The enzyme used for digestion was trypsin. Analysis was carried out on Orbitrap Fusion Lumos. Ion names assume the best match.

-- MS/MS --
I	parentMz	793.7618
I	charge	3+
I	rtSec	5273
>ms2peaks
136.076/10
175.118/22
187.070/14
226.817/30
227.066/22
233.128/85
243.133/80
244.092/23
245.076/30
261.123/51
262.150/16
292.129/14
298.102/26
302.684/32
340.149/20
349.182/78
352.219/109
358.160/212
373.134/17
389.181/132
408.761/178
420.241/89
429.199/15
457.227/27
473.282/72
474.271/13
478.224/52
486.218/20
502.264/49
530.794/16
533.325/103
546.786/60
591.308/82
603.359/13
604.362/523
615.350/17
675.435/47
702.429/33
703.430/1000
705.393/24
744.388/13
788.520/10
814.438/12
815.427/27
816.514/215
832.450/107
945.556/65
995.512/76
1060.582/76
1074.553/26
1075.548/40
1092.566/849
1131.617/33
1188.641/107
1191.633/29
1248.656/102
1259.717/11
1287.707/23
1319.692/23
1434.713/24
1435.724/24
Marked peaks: 175.118 [y1]; 262.150 [y2]; 349.182 [y3]; 478.224 [y4]; 591.308 [y5]; 832.450 [y7]; 995.512 [y8]; 1092.566 [y9]; 546.786 [y9++]; 1191.633 [y10]; 1248.656 [y11]; 1319.692 [y12]; 1434.713 [y13]; 420.241 [b1]; 533.325 [b2]; 604.362 [b3]; 703.430 [b4]; 816.514 [b5]; 945.556 [b6]; 1060.582 [b7]; 1131.617 [b8]; 1188.641 [b9]; 1287.707 [b10]; 814.438 [y7-H2O]; 815.427 [y7-NH3]; 1074.553 [y9-H2O]; 1075.548 [y9-NH3]; 675.435 [a4]; 788.520 [a5]; 1259.717 [a10]; 187.070 [internal-DA]; 227.066 [internal-ED-H2O]; 233.128 [internal-PY-CO]; 243.133 [internal-LE]; 244.092 [internal-DAG]; 245.076 [internal-ED]; 261.123 [internal-PY]; 292.129 [internal-YQ]; 340.149 [internal-LED-H2O]; 358.160 [internal-LED]; 373.134 [internal-EDAG]; 389.181 [internal-PYQ]; 429.199 [internal-LEDA]; 457.227 [internal-VLED]; 502.264 [internal-PYQL]; 615.350 [internal-PYQLL]; 744.388 [internal-PYQLLE]; 136.076 [imm. Y]; 1435.724 [y13 iso1]
Ranked matches: {"(tmtpro)-DIAVLEDAGVPYQLLESSR": 0.99}
Calculated monoisotopic mass: 2378.2654 Da; Mass error: -0.8 ppm; Cleavages seen: 17 of 18; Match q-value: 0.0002; Stretches of unproven order: Q13-L14